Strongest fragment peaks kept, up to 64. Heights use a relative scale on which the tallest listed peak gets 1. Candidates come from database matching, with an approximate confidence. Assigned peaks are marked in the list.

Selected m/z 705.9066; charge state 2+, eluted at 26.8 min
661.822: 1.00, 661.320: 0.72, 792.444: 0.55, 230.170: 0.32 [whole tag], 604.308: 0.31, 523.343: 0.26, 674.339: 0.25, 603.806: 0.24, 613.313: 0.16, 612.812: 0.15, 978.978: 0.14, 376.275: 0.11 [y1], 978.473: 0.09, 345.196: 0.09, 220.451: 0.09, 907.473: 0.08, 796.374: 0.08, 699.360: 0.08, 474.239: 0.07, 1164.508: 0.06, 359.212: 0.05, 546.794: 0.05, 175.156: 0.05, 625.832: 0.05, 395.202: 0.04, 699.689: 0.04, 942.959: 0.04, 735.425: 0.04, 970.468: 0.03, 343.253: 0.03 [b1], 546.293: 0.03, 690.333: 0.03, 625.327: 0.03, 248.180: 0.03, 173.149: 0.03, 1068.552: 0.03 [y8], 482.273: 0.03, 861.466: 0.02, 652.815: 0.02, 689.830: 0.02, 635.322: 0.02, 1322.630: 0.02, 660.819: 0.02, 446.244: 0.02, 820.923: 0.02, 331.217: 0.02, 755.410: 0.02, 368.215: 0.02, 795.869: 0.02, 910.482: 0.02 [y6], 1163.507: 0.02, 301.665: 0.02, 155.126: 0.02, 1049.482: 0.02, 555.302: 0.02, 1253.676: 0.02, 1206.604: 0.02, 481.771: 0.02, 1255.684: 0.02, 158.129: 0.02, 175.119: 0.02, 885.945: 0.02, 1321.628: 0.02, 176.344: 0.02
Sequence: (+229.16)-ISASSISC(+57.02)K(+229.16) - 0.55

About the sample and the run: Source organism: Oceanidesulfovibrio marinus. The sample: run type: fraction series; strain: CS1; material: cells. The digestion used trypsin. MS2 spectra: HCD, acquired on Q Exactive Plus.